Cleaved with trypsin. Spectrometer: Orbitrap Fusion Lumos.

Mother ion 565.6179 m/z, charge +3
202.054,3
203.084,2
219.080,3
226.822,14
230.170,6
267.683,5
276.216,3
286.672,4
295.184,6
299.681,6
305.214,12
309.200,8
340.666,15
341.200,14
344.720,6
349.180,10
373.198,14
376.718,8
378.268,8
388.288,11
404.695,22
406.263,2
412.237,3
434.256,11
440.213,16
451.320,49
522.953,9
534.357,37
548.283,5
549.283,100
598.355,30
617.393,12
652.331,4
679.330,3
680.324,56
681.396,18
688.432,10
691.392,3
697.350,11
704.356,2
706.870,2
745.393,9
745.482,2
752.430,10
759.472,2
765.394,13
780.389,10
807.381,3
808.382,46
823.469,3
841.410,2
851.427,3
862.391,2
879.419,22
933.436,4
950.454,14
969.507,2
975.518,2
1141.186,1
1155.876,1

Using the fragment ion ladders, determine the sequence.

The precursor ion (m/z 565.6179, charge 3+) has a neutral mass of 1693.832 Da.

y ladder (C-terminus first), start = water + proton (19.018):
y1 451.320: +432.302 = K(+304.21)
y2 598.355: +147.035 = M(+15.99)
y3 745.393: +147.038 = M(+15.99)
Step from the final y ion to the whole peptide (MH+): 949.45 = a stretch that the mass alone does not identify

b series from the N-terminal end, starting value H+ (1.007):
b1 434.256: +433.249 = E with the terminal +304.21
b2 549.283: +115.027 = D
b3 680.324: +131.041 = M
b4 808.382: +128.058 = Q
b5 879.419: +71.037 = A
b6 950.454: +71.035 = A
MH+ minus water minus the last b ion: 726.37 = a stretch that the mass alone does not identify

This spectrum was matched to [TMTpro]-EDMQAAM[Oxidation]M[Oxidation]K[TMTpro], which has a computed mass of 1693.833 Da.

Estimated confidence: 0.99
Fragment matches:
549.283,b2
680.324,b3
451.320,y1
808.382,b4
534.357,y2-CH4SO
598.355,y2
879.419,b5
681.396,y3-CH4SO
950.454,b6
341.200,y3-CH4SO 2+
373.198,y3 2+
305.214,intact tag
434.256,b1
752.430,y4-CH4SO
780.389,a4
745.393,y3
299.681,y2 2+
267.683,y2-CH4SO 2+
652.331,a3
933.436,b6-NH3
851.427,a5
219.080,internal AM[Oxidation]
823.469,y5-CH4SO
862.391,b5-NH3
406.263,a1